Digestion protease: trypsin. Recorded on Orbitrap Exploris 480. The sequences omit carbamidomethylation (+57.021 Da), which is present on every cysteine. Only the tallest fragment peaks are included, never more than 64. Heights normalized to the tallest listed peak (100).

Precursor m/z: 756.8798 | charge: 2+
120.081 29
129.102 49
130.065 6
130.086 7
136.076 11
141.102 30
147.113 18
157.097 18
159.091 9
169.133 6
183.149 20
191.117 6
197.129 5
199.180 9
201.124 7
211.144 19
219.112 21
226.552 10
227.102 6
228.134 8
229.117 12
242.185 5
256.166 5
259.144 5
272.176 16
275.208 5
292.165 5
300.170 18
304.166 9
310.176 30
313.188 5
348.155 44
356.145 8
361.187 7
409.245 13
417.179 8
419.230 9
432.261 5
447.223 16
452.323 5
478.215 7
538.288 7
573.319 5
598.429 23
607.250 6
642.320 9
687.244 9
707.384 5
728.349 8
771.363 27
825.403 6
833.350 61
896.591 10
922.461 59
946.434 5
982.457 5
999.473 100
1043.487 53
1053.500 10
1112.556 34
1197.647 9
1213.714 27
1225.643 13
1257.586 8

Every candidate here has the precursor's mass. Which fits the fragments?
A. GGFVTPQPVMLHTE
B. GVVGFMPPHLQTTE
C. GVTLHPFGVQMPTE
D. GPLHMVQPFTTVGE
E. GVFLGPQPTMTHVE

B, sequence GVVGFMPPHLQTTE. Compare the matched b and y ions: 1 for A, 9 for B, 1 for C, 0 for D and 2 for E.

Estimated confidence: confident, 99%
Peak assignments: 922.461 is b9, 129.102 is a2, 120.081 is Imm-F, 157.097 is b2, 1053.500 is y9, 1257.586 is y11, 728.349 is y6, 478.215 is y4, 825.403 is y7, 313.188 is b4, 256.166 is b3